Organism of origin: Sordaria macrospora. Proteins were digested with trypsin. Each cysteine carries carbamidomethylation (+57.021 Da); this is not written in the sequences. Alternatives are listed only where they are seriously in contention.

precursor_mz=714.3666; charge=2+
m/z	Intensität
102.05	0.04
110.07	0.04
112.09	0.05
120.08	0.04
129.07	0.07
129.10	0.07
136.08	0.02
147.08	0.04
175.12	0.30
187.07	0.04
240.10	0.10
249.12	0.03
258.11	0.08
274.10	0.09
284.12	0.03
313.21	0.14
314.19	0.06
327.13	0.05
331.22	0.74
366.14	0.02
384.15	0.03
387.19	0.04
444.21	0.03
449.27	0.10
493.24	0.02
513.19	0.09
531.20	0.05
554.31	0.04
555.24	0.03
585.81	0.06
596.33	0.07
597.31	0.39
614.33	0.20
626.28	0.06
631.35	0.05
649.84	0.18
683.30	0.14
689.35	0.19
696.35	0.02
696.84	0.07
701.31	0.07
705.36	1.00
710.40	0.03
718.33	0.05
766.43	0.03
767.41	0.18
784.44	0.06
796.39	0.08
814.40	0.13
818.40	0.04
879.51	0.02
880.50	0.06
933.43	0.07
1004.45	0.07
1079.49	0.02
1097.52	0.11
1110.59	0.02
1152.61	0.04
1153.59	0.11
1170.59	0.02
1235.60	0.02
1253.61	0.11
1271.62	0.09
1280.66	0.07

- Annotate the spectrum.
  102.05 a1+
112.09 imm(R-NH3)
175.12 y1+
187.07 internal-GE
240.10 b2-H2O+
258.11 b2+
274.10 internal-SGE
284.12 internal-PAD
313.21 y2-H2O+
314.19 y2-NH3+
327.13 b3-H2O+
331.22 y2+
384.15 b4-H2O+
387.19 internal-SGEL
449.27 y8++
513.19 b5-H2O+
531.20 b5+
585.81 y11++
596.33 y5-H2O+
597.31 y5-NH3+
614.33 y5+
626.28 b6-H2O+
649.84 y12++
683.30 b7-H2O+
701.31 b7+
705.36 precursor-H2O++
710.40 y6-NH3+
766.43 y7-H2O+
767.41 y7-NH3+
784.44 y7+
796.39 b8-H2O+
814.40 b8+
879.51 y8-H2O+
880.50 y8-NH3+
1079.49 b11-H2O+
1097.52 b11+
1152.61 y11-H2O+
1153.59 y11-NH3+
1235.60 b12-H2O+
1253.61 b12+
1280.66 y12-H2O+

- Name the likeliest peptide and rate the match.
  EQSGELGLPADRR
Certainty: 99%

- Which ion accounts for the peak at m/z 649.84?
  Ion y12++ is the peak at m/z 649.84: the last 12 residues (QSGELGLPADRR), charge 2+.

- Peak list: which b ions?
  b2, b5, b7, b8, b11 and b12.